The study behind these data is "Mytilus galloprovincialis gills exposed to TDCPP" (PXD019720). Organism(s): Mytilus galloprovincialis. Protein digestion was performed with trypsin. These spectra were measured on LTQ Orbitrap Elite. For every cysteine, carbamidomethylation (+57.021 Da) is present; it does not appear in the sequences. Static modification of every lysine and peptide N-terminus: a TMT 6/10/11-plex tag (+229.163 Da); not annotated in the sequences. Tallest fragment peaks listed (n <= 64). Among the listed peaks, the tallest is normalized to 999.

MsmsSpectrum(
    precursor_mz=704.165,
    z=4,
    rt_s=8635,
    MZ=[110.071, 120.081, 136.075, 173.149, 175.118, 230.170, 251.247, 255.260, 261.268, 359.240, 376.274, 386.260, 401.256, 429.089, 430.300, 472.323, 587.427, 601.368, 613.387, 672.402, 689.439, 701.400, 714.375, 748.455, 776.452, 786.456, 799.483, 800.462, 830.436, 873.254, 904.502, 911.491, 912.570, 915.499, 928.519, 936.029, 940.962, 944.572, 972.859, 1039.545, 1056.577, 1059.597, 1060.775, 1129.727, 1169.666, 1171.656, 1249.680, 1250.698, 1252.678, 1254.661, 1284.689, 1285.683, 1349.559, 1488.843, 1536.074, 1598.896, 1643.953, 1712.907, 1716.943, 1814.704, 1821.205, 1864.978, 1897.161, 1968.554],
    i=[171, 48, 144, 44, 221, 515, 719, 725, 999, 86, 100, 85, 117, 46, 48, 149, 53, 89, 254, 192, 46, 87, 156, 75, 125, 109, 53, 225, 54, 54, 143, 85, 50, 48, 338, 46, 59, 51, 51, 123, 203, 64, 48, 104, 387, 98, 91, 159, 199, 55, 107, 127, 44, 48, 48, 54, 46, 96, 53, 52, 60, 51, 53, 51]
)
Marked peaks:
y1	175.12
cleaved tag	230.17
y3	359.24
y4	472.32
b1	587.43
y5	601.37
y6	672.40
int N[+0.9840]DIK	701.40
y7	800.46
y8-17	911.49
y8	928.52
b4	944.57
y9-17	1039.55
y9	1056.58
b5	1059.60
y10	1169.67
b14(2+)	1171.66
y11	1284.69
y11 isotope	1285.68
Likeliest peptide: KLEN[+0.9840]DIKDLQQQAELAIR, probability 0.95
Mods: deamidation on N4
Elemental formula: C115[13C]12H216N29[15N]3O38
Calculated monoisotopic mass: 2812.6267 Da
Share of listed intensity explained: 35%
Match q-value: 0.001
Measured neutral mass: 2812.631 Da